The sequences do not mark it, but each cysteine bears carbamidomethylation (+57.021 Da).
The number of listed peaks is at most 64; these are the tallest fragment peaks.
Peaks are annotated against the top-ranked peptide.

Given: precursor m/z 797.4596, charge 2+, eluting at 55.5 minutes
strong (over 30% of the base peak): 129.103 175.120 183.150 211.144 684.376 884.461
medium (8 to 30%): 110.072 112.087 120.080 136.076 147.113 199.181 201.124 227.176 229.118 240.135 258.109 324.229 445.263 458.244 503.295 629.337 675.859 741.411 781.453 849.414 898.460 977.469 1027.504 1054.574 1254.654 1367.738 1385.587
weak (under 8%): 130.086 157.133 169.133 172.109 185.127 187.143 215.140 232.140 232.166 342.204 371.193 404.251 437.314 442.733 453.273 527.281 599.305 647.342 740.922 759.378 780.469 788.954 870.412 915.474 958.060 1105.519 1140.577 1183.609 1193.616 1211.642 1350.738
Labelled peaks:
mz,ion
112.087,imm R-NH3
175.120,y1
199.181,a2
227.176,b2
324.229,b3
437.314,b4
445.263,y4
453.273,internal-PLIE
458.244,y9²⁺
675.859,y13-NH3²⁺
684.376,y13²⁺
740.922,y14²⁺
788.954,p-NH3²⁺
898.460,y9-NH3
915.474,y9
1027.504,y10-NH3
1140.577,y11-NH3
1350.738,y13-NH3
1367.738,y13
Plausible peptides:
- LLPLIEGGVQEGGRR - 0.99
Modifications: none
Elemental formula: C69H120N22O21
Calculated monoisotopic mass: 1592.8998 Da
Error: +3.0 ppm
Explained intensity: 36%
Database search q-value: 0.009
Probably mixed in: EVIAEGLPASPGAATGR [z=2] - b2 229.118, y2 232.140, b3 342.204, b6 599.305, y7 629.337, y10 884.461, y12 1054.574, y13 1183.609, y14 1254.654

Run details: Species in the dataset: Candidatus Kuenenia stuttgartensis and Candidatus Brocadia sapporoensis. Recorded for this sample: material: enrichment culture biomass. The digest was prepared with trypsin. Acquisition: HCD on Q Exactive.